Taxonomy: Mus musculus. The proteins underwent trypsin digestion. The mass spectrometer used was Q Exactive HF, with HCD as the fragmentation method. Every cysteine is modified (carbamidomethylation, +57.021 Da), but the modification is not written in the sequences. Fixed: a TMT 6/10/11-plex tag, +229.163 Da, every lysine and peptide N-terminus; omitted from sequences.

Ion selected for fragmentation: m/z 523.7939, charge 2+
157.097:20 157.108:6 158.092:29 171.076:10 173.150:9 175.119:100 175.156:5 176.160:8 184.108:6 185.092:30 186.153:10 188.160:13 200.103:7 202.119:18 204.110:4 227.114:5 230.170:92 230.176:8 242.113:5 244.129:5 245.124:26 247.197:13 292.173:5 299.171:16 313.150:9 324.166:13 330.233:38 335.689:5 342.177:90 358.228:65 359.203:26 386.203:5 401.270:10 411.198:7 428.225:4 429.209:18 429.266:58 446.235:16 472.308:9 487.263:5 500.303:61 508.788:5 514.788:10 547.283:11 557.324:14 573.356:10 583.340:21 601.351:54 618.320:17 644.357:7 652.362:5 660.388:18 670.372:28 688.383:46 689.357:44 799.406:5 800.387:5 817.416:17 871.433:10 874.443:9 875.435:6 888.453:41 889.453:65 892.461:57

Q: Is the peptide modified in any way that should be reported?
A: No, there is none to report.

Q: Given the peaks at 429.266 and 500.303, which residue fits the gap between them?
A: The two peaks differ by 71.037; this matches alanine (A), residue mass 71.037.

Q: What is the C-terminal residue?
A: It is arginine (R).

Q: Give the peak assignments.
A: 175.119 y(1)+, 359.203 y(3)+, 446.235 y(4)+, 547.283 y(5)+, 618.320 y(6)+, 689.357 y(7)+, 358.228 b(1)+, 429.266 b(2)+, 500.303 b(3)+, 601.351 b(4)+, 688.383 b(5)+, 157.108 y(1)-H2O+, 158.092 y(1)-NH3+, 245.124 y(2)-NH3+, 342.177 y(3)-NH3+, 428.225 y(4)-H2O+, 429.209 y(4)-NH3+, 583.340 b(4)-H2O+, 670.372 b(5)-H2O+, 330.233 a(1)+, 401.270 a(2)+, 472.308 a(3)+, 573.356 a(4)+, 660.388 a(5)+, 514.788 parent-H2O++, 157.097 int. SP-CO, 185.092 int. SP, 244.129 int. AAT, 230.170 intact tag

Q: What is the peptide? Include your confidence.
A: {"QAATSPSR": "99%"}

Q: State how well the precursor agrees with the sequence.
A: The theoretical m/z is 523.7932, which gives an error of +1.3 ppm.